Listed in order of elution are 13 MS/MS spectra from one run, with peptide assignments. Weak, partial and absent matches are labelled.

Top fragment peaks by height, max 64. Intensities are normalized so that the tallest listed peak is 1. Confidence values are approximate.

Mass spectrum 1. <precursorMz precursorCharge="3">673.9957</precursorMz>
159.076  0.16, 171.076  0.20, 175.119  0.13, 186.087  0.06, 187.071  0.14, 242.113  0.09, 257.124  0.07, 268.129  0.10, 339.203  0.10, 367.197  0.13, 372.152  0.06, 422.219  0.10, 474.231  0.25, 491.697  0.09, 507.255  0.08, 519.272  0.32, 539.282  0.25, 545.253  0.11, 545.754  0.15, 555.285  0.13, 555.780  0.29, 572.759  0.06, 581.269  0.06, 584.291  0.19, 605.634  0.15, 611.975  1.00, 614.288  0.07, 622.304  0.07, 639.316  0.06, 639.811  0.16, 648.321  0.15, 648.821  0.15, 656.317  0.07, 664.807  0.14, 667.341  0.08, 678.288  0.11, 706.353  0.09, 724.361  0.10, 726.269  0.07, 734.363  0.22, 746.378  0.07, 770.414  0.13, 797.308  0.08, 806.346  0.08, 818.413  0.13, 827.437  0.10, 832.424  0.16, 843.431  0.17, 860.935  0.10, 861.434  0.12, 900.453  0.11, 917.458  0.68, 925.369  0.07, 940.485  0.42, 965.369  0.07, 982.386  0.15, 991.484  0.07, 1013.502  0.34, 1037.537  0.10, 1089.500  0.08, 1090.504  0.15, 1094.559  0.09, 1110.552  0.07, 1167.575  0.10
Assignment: GEP[Oxidation]GP[Oxidation]VGVQGPP[Oxidation]GPAGEEGKR
Est. probability: 75%
Alternative assignments: nothing close
Measured neutral mass: 2018.965 Da
Ion assignments:
159.076,a2
175.119,y1
187.071,b2
268.129,int(GPP[Oxidation])
422.219,y8 2+
507.255,y10 2+
539.282,int(P[Oxidation]GP[Oxidation]VGV)
555.780,y11 2+
584.291,y12 2+
611.975,y19 3+
639.316,y13-H2O 2+
639.811,y13-NH3 2+
648.321,y13 2+
648.821,y13 2+ M+1
746.378,y7
832.424,y17 2+
843.431,y8
860.935,y18 2+
861.434,y18 2+ M+1
900.453,y9
917.458,y19 2+
1013.502,y10
1110.552,y11
1167.575,y12

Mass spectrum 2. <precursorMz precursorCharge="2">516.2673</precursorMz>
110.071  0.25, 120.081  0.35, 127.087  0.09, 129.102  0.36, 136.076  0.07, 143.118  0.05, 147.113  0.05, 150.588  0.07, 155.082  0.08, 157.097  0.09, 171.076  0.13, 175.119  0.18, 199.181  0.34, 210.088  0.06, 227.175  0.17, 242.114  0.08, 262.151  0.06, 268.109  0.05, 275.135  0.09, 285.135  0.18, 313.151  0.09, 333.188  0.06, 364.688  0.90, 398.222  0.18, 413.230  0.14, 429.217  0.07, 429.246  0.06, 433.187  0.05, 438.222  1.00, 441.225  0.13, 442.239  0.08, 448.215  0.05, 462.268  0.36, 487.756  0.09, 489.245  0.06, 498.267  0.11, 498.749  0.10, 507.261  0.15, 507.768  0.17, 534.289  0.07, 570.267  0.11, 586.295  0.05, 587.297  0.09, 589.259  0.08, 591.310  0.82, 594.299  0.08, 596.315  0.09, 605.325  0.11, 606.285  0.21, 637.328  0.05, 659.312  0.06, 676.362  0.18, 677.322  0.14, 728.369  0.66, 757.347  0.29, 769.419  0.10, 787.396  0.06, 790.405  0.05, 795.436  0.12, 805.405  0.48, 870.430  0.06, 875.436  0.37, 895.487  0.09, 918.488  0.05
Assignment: GVFHQ[Deamidated]TVSR
Est. probability: 99%
Alternative assignments: nothing close
Source protein: Collagen alpha-1(VI) chain (COL6A1, P12109) | Measured neutral mass: 1030.520 Da | Order taken from the database: T6-V7
Ion assignments:
110.071,imm. H
120.081,imm. F
129.102,a2
157.097,b2
175.119,y1
262.151,y2
285.135,int(FH)
364.688,y6 2+
413.230,a4
438.222,y7 2+
441.225,b4
462.268,y4
487.756,y8 2+
507.261,prec-H2O 2+
570.267,b5
591.310,y5
728.369,y6
875.436,y7

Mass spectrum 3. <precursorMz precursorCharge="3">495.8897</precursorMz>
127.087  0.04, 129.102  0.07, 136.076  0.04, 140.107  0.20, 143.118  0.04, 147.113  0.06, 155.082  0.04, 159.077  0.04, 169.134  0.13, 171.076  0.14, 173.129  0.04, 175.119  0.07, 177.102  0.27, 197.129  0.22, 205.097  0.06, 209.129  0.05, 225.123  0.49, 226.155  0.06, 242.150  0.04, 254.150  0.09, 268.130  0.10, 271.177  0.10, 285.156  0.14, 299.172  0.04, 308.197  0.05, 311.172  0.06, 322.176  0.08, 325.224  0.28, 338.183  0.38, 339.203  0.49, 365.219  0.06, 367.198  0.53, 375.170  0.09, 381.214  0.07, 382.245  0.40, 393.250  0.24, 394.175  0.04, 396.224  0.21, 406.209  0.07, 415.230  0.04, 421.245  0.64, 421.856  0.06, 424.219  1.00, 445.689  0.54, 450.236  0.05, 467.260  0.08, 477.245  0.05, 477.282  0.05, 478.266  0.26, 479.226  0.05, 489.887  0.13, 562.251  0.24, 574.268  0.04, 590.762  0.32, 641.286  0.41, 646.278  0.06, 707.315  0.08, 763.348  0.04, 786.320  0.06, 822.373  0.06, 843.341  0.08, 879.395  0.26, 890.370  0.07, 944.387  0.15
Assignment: GFTGPQC[Carbamidomethyl]ERDYR
Est. probability: 80%
Alternative assignments: nothing close
Measured neutral mass: 1484.647 Da
Ion assignments:
136.076,imm. Y
175.119,y1
177.102,a2
205.097,b2
338.183,y2
394.175,y9 3+
489.887,prec-H2O 3+
562.251,y8 2+
590.762,y9 2+
641.286,y10 2+

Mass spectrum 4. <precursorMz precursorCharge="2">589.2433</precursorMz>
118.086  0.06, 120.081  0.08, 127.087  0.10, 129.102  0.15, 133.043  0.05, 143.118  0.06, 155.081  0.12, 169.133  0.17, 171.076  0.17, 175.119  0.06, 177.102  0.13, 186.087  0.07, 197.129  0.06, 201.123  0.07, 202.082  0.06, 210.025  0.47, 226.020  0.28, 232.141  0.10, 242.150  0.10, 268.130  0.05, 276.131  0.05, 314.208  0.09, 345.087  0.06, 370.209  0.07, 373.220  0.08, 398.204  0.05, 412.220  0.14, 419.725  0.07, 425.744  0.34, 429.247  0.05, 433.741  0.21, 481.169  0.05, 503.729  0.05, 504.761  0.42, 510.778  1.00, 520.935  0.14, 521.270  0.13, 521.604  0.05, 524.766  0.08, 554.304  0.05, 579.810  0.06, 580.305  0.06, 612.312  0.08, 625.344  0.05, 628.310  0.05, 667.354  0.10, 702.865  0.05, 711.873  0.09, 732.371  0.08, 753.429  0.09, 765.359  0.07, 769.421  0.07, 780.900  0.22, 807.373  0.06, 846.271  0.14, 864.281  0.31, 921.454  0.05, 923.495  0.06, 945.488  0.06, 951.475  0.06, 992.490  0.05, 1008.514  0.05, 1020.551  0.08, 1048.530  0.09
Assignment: DSC[Carbamidomethyl]QGDSGGPVV
Est. probability: 60%
Alternative assignments: nothing close
Measured neutral mass: 1176.472 Da
Ion assignments:
118.086,y1
133.043,imm. C(cam)
314.208,y3
345.087,b3-H2O
846.271,b9-H2O
864.281,b9

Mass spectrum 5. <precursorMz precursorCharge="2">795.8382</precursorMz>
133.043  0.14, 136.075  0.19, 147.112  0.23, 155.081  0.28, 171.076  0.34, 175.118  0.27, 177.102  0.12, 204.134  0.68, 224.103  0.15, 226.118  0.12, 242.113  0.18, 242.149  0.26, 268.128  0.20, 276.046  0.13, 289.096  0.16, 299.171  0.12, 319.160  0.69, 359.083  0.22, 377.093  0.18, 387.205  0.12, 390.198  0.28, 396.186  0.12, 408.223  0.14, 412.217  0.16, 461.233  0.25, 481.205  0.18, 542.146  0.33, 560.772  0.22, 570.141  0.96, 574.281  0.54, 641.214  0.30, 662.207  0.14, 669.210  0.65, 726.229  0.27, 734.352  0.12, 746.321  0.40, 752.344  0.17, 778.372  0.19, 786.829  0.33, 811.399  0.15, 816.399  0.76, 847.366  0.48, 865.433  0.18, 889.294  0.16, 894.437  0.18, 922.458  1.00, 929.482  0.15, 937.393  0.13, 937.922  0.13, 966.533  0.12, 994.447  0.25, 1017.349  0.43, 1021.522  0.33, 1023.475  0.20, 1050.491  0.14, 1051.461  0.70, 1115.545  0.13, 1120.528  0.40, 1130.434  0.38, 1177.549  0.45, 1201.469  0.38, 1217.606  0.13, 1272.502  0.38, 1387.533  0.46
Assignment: C[Pyro-carbamidomethyl]EC[Carbamidomethyl]HVGYQLAADGK
Est. probability: 70%
Alternative assignments: nothing close
Measured neutral mass: 1589.662 Da
Ion assignments:
133.043,imm. C(cam)
136.075,imm. Y
147.112,y1
204.134,y2
242.149,int(QL)
319.160,y3
390.198,y4
461.233,y5
542.146,a4
570.141,b4
641.214,a5
669.210,b5
726.229,b6
786.829,prec-H2O 2+
865.433,y8
889.294,b7
922.458,y9
1017.349,b8
1021.522,y10
1130.434,b9
1201.469,b10
1272.502,b11
1387.533,b12

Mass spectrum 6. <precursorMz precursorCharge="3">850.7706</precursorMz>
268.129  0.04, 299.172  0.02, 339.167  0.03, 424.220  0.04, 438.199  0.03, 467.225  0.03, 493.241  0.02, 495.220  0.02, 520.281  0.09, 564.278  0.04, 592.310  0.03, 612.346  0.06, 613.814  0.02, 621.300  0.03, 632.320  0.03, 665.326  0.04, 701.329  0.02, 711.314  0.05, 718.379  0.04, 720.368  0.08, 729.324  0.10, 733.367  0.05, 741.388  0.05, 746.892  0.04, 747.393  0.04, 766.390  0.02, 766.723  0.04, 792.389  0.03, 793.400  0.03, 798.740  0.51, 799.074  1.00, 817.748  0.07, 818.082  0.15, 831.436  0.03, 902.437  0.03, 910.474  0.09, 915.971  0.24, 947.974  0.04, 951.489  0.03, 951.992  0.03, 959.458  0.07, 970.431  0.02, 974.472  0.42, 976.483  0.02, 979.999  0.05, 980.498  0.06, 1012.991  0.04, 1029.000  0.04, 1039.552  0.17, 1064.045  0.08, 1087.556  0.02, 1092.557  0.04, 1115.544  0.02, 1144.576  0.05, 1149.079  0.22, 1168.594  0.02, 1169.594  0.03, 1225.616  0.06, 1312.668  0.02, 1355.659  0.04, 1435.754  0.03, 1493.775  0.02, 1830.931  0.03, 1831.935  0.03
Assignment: VGPP[Oxidation]GPAGAP[Oxidation]GPAGPLGEP[Oxidation]GKEGPP[Oxidation]GLR
Est. probability: 35%
Alternative assignments: nothing close
Measured neutral mass: 2549.290 Da
Ion assignments:
268.129,int(GPP[Oxidation])
299.172,int(P[Oxidation]GK)
339.167,int(P[Oxidation]GPA)
424.220,b5
467.225,int(P[Oxidation]GPAGA)
493.241,int(PP[Oxidation]GPAG)
520.281,y10 2+
592.310,b7
612.346,y6
718.379,y14 2+
720.368,b9
741.388,y7
746.892,y15 2+
747.393,y15 2+ M+1
766.390,y25 3+
766.723,y25 3+ M+1
798.740,y26 3+
799.074,y26 3+ M+1
817.748,y27 3+
818.082,y27 3+ M+1
915.971,y19 2+
951.489,y20 2+
951.992,y20 2+ M+1
979.999,y21 2+
980.498,y21 2+ M+1
1039.552,y10
1064.045,y23 2+
1087.556,a14
1092.557,y24 2+
1115.544,b14
1149.079,y25 2+
1168.594,y11
1169.594,y11 M+1
1225.616,y12
1435.754,y14
1830.931,y19
1831.935,y19 M+1

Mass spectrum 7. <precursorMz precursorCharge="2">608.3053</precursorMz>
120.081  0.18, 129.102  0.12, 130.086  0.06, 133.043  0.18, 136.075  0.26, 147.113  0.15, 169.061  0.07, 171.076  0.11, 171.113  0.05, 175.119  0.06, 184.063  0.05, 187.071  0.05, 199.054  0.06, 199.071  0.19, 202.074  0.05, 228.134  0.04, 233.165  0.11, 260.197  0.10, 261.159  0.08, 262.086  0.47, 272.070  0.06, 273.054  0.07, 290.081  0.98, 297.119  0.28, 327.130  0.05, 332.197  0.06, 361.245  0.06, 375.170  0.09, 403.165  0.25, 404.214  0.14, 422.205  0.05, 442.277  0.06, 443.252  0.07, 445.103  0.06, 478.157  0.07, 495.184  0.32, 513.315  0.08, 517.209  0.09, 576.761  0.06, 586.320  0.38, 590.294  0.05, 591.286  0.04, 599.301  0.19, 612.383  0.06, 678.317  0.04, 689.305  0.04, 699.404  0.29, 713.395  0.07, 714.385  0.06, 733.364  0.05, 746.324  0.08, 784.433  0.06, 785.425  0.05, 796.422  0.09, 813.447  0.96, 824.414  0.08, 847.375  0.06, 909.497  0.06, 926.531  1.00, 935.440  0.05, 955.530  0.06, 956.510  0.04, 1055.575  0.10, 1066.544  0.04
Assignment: C[Carbamidomethyl]EININ[Ammonia-loss]GATLK
Est. probability: 70%
Alternative assignments: nothing close
Measured neutral mass: 1214.596 Da
Ion assignments:
129.102,y1-H2O
130.086,y1-NH3
133.043,a1
147.113,y1
228.134,int(IN)
260.197,y2
262.086,a2
272.070,b2-H2O
290.081,b2
327.130,int(N[Ammonia-loss]GAT)
361.245,y3
375.170,a3
403.165,b3
517.209,b4
586.320,y6
599.301,prec-H2O 2+
699.404,y7
796.422,y8-NH3
813.447,y8
909.497,y9-NH3
926.531,y9
1055.575,y10

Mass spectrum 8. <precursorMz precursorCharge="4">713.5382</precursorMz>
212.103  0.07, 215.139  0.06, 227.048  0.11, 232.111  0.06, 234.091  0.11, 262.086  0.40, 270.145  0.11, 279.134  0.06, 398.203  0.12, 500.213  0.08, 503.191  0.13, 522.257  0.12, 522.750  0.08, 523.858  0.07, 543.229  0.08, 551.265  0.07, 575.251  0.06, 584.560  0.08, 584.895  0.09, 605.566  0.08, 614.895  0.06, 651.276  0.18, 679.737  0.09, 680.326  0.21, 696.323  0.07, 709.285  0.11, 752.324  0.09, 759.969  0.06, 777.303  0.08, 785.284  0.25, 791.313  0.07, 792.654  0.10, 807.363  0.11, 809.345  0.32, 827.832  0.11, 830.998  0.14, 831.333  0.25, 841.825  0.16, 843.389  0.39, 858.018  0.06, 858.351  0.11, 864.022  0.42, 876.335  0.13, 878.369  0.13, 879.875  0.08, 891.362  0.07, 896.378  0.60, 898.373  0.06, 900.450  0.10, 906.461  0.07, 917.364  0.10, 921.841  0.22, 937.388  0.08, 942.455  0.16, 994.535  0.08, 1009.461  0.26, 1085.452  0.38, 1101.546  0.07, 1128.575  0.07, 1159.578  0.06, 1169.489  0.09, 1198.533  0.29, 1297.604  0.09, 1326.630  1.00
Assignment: TC[Carbamidomethyl]VDVNEC[Carbamidomethyl]DLNPNIC[Carbamidomethyl]LSGTC[Carbamidomethyl]ENTK plus a calcium ion in place of two protons (+37.947 Da), site not determined
Est. probability: 40%
Alternative assignments: nothing close
Measured neutral mass: 2850.124 Da
Ion assignments:
234.091,a2
262.086,b2
503.191,int(VNEC[Carbamidomethyl])
575.251,b5
651.276,y5
709.285,prec-NH3 4+
752.324,y6
809.345,y7
878.369,y8-H2O
896.378,y8
937.388,y16 2+
1009.461,y9
1169.489,y10

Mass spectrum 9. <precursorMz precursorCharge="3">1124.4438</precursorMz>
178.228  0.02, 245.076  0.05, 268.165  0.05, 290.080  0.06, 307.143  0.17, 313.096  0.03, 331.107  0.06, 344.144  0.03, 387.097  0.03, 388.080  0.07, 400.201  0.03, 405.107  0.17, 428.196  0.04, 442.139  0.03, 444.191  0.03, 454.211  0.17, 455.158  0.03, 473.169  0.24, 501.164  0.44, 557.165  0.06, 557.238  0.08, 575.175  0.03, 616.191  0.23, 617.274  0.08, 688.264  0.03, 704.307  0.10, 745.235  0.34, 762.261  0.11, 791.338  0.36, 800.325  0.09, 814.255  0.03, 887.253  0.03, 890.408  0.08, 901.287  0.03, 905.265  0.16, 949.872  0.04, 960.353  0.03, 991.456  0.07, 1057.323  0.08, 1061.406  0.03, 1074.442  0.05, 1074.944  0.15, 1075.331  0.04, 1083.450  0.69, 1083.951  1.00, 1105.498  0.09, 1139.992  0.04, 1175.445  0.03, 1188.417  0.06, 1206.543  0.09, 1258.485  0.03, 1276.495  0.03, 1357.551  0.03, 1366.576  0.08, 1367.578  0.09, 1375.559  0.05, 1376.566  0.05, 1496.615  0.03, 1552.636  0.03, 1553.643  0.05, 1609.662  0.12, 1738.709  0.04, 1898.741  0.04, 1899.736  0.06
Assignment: C[Pyro-carbamidomethyl]EDIDEC[Carbamidomethyl]STIPGIC[Carbamidomethyl]EGGEC[Carbamidomethyl]TNTVSSYFC[Carbamidomethyl]K
Est. probability: 70%
Alternative assignments: nothing close
Measured neutral mass: 3370.310 Da
Ion assignments:
245.076,int(ED)
268.165,int(IPG)
290.080,int(EC[Carbamidomethyl])
307.143,y2
344.144,y5-NH3 2+
387.097,int(DEC[Carbamidomethyl]-H2O)
388.080,b3
405.107,int(DEC[Carbamidomethyl])
428.196,int(PGIC[Carbamidomethyl])
454.211,y3
473.169,a4
501.164,b4
557.238,int(PGIC[Carbamidomethyl]E)
616.191,b5
617.274,y4
704.307,y5
745.235,b6
791.338,y6
887.253,b7-H2O
890.408,y7
905.265,b7
949.872,y16 2+
991.456,y8
1074.442,y19-H2O 2+
1074.944,y19-NH3 2+
1075.331,b9-H2O
1083.450,y19 2+
1083.951,y19 2+ M+1
1105.498,y9
1139.992,y20 2+
1188.417,b10-H2O
1206.543,y10
1366.576,y11
1367.578,y11 M+1
1552.636,y13
1553.643,y13 M+1
1609.662,y14
1738.709,y15
1898.741,y16
1899.736,y16 M+1

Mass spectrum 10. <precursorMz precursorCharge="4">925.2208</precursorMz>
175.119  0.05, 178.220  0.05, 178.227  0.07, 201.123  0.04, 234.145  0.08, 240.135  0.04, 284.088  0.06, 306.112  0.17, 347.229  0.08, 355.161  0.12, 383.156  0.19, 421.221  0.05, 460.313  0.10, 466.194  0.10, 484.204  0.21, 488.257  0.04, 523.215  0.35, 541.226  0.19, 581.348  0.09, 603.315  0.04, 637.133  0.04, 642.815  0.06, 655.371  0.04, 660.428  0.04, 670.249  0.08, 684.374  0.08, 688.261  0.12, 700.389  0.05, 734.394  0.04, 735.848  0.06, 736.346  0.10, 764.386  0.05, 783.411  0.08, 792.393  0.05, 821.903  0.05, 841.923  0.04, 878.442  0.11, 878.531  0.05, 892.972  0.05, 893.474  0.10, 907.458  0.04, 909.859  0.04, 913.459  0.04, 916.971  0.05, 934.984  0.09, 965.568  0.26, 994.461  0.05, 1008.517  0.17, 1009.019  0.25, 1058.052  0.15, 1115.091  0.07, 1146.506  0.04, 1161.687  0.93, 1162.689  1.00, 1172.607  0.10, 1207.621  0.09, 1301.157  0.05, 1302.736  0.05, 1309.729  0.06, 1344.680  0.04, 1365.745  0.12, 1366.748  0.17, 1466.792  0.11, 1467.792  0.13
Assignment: TRYPPPAVESDAADIVFLIDSSEGVRPDGFAHIR
Est. probability: 90%
Alternative assignments: nothing close
Source protein: Collagen alpha-3(VI) chain (COL6A3, P12111) | Measured neutral mass: 3696.854 Da | Order taken from the database: T1-Y3, P4-A7, V8-A12, A13-D14, S21-D28, G29-I33
Ion assignments:
175.119,y1
421.221,b3
642.815,b12 2+
700.389,y6
735.848,b14 2+
736.346,b14 2+ M+1
764.386,y14 2+
783.411,b7
792.393,b15 2+
821.903,y15 2+
841.923,b16 2+
878.442,y16 2+
934.984,y17 2+
1008.517,y18 2+
1009.019,y18 2+ M+1
1058.052,y19 2+
1207.621,y22 2+

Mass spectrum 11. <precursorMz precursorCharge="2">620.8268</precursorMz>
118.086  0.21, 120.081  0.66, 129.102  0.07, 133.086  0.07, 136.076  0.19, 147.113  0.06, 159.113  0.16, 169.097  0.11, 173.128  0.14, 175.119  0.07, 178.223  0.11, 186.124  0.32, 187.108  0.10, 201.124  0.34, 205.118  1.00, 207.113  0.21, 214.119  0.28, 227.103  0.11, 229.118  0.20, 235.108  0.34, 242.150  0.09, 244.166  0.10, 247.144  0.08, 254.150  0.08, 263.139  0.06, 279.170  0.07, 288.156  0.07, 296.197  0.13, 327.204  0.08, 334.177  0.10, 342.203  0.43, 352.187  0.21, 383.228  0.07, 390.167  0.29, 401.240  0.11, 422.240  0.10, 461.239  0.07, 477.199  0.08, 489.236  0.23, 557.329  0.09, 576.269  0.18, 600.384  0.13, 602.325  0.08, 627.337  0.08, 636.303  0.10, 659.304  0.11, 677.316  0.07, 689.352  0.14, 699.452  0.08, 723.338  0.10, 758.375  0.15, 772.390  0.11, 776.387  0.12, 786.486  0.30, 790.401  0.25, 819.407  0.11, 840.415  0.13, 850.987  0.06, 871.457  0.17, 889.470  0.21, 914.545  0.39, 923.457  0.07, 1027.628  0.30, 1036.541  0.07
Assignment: ISLSPEYVFSV
Est. probability: 99%
Alternative assignments: nothing close
Source protein: Collagen alpha-3(VI) chain (COL6A3, P12111) | Measured neutral mass: 1239.639 Da | Order taken from the database: I1-S2, L3-S4, P5-E6
Ion assignments:
118.086,y1
120.081,imm. F
136.076,imm. Y
173.128,a2
187.108,y2-H2O
201.124,b2
205.118,y2
288.156,int(SLS)
296.197,b3-H2O
334.177,y3-H2O
352.187,y3
383.228,b4-H2O
390.167,int(PEY)
401.240,b4
477.199,int(SPEY)
489.236,int(PEYV)
627.337,b6
636.303,int(PEYVF)
723.338,int(PEYVFS)
772.390,b7-H2O
790.401,b7
840.415,y7
871.457,b8-H2O
889.470,b8
1036.541,b9

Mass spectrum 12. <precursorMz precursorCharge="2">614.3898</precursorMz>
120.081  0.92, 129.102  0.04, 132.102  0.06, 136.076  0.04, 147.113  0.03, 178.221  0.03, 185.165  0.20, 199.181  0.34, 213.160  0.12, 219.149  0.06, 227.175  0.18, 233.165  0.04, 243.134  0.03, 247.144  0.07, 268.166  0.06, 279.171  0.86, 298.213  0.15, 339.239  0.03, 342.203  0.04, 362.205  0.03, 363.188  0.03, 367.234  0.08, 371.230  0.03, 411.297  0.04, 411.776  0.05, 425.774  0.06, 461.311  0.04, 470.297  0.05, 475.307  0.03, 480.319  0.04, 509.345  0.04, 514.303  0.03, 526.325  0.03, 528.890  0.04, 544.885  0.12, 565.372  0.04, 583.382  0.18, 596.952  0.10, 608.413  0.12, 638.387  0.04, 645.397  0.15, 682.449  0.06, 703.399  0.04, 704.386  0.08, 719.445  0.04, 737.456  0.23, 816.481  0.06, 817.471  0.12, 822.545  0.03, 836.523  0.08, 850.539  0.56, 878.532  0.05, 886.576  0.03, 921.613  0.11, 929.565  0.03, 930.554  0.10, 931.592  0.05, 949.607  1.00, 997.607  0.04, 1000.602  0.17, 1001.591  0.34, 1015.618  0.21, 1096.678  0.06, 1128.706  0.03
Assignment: VLEKLPGLVFL
Est. probability: 99%
Alternative assignments: nothing close
Source protein: Prolargin (PRELP, P51888) | Measured neutral mass: 1226.765 Da | Order taken from the database: P6-G7
Ion assignments:
120.081,imm. F
132.102,y1
185.165,a2
213.160,b2
219.149,int(VF-CO)
243.134,int(LE)
247.144,int(VF)
268.166,int(LPG)
279.171,y2
339.239,int(KLP)
342.203,b3
367.234,int(PGLV)
371.230,int(LEK)
425.774,b8 2+
470.297,b4
475.307,b9 2+
514.303,int(PGLVF)
565.372,b5-H2O
583.382,b5
645.397,y6
719.445,b7-H2O
737.456,b7
822.545,a8
850.539,b8
886.576,y8
921.613,a9
931.592,b9-H2O
949.607,b9
997.607,y9-H2O
1015.618,y9
1096.678,b10
1128.706,y10

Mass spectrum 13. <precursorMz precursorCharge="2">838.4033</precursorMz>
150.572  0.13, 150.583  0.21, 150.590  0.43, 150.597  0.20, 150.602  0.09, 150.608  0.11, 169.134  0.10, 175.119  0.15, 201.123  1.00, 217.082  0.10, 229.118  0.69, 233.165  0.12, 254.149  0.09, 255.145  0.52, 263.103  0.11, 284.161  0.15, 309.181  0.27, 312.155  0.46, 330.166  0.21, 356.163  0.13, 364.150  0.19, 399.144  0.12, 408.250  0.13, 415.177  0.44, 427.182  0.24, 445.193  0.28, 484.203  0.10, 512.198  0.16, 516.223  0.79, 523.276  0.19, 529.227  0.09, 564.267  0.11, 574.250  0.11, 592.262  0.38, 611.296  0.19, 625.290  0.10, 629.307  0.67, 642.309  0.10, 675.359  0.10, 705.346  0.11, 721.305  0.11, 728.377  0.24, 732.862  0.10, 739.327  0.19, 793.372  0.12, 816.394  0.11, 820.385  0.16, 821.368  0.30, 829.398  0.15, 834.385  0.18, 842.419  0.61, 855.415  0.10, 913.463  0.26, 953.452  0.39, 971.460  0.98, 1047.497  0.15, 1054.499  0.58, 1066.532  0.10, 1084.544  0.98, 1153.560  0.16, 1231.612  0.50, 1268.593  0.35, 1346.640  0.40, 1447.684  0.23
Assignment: DLTDFLENVLTC[Carbamidomethyl]HV
Est. probability: 99%
Alternative assignments: nothing close
Source protein: Collagen alpha-3(VI) chain (COL6A3, P12111) | Measured neutral mass: 1674.792 Da | Order taken from the database: D1-L2, H13-V14
Ion assignments:
201.123,a2
217.082,int(TD)
229.118,b2
255.145,y2
263.103,int(DF)
312.155,b3-H2O
330.166,b3
364.150,int(TDF)
399.144,int(TC[Carbamidomethyl]H)
415.177,y3
427.182,b4-H2O
445.193,b4
516.223,y4
564.267,a5
574.250,b5-H2O
592.262,b5
611.296,y5-H2O
629.307,y5
705.346,b6
728.377,y6
829.398,prec-H2O 2+
834.385,b7
842.419,y7
953.452,y8-H2O
971.460,y8
1047.497,b9
1066.532,y9-H2O
1084.544,y9
1231.612,y10
1346.640,y11
1447.684,y12

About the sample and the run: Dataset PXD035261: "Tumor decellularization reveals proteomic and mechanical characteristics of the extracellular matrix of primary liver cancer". Taxonomy: Homo sapiens. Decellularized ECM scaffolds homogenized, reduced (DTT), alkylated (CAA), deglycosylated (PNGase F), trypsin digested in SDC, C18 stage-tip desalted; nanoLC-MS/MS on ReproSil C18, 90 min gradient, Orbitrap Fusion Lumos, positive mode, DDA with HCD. The protease here was trypsin. Measured on Orbitrap Fusion Lumos (HCD).